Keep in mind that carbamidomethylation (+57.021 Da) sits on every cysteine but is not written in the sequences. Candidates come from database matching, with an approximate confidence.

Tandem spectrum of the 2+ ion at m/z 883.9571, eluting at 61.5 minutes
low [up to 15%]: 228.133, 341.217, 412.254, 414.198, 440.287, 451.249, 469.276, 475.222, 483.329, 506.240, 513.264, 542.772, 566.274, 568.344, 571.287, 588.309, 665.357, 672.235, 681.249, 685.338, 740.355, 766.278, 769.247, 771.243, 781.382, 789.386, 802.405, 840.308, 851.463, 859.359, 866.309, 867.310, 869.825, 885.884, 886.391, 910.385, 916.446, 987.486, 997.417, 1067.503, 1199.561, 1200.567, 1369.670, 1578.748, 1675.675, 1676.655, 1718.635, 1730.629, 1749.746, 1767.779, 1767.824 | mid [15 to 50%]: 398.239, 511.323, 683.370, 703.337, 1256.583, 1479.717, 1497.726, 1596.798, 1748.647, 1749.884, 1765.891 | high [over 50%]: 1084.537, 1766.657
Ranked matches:
1. AVVQLGDPANVDLNADR: 99%
PTMs: none | Formula: C74H123N23O27 | Precursor mass error: +2.1 ppm | Precursor neutral mass: 1765.900 Da
Ions assigned:
| m/z | ion |
|---|---|
| 228.133 | internal-VQ |
| 341.217 | internal-VQL |
| 398.239 | b4 |
| 414.198 | internal-QLGD |
| 440.287 | internal-VVQL |
| 475.222 | y4 |
| 483.329 | a5 |
| 511.323 | b5 |
| 542.772 | y10++ |
| 568.344 | b6 |
| 571.287 | y5-NH3 |
| 588.309 | y5 |
| 665.357 | b7-H2O |
| 683.370 | b7 |
| 685.338 | y13++ |
| 703.337 | y6 |
| 740.355 | y14-H2O++ |
| 802.405 | y7 |
| 851.463 | b9 |
| 916.446 | y8 |
| 987.486 | y9 |
| 1067.503 | y10-NH3 |
| 1084.537 | y10 |
| 1199.561 | y11 |
| 1256.583 | y12 |
| 1369.670 | y13 |
| 1479.717 | y14-H2O |
| 1497.726 | y14 |
| 1596.798 | y15 |

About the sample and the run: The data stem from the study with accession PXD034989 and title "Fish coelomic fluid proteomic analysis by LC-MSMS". The digest was prepared with trypsin. Recorded on timsTOF Pro.